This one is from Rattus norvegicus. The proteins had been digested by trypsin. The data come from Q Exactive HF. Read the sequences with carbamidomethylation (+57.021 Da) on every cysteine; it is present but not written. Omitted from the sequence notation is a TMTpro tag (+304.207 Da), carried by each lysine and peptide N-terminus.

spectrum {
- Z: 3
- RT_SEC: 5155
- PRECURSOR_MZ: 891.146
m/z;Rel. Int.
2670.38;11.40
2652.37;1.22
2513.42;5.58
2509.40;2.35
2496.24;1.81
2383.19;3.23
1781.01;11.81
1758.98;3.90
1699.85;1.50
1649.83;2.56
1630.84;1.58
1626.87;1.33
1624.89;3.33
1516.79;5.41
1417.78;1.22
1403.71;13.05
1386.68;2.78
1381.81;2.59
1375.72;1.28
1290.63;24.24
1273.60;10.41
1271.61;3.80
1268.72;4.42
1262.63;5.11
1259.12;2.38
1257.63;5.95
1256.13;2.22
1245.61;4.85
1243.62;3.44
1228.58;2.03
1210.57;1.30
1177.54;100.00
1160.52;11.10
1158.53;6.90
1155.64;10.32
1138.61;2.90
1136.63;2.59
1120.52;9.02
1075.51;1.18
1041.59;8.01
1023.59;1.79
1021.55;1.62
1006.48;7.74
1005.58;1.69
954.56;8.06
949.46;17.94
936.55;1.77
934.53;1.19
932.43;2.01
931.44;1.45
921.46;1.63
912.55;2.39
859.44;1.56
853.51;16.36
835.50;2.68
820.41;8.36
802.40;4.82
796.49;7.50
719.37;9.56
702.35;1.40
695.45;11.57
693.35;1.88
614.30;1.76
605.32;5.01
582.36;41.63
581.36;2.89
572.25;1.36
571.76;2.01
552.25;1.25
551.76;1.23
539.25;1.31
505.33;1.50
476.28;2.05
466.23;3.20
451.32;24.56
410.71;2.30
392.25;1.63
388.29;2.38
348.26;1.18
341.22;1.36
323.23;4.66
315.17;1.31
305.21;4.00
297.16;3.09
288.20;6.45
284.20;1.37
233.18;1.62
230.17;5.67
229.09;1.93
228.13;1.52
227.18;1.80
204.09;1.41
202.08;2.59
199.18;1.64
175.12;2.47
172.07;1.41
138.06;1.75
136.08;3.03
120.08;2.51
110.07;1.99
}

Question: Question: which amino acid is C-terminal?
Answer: That is lysine (K).

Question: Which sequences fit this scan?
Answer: GNENTEGNGLLLNSTGTIMK
Conf.: 0.99

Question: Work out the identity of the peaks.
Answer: 172.07 int(GN) | 199.18 int(LL-28) | 202.08 int(NS) | 227.18 int(LL) | 228.13 int(LN) | 229.09 int(GNG) | 284.20 int(GLL) | 297.16 int(LNS-18) | 305.21 cleaved tag | 315.17 int(LNS) | 341.22 int(LLN) | 451.32 y1 | 476.28 b2 | 582.36 y2 | 605.32 b3 | 695.45 y3 | 719.37 b4 | 796.49 y4 | 802.40 b5-18 | 820.41 b5 | 835.50 y5-18 | 853.51 y5 | 921.46 a6 | 931.44 b6-18 | 932.43 b6-17 | 936.55 y6-18 | 949.46 b6 | 954.56 y6 | 1006.48 b7 | 1023.59 y7-18 | 1041.59 y7 | 1120.52 b8 | 1138.61 y8-17 | 1155.64 y8 | 1160.52 b9-17 | 1177.54 b9 | 1262.63 a10 | 1268.72 y9 | 1273.60 b10-17 | 1290.63 b10 | 1375.72 a11 | 1381.81 y10 | 1386.68 b11-17 | 1403.71 b11 | 1516.79 b12 | 1630.84 b13 | 1699.85 b14-18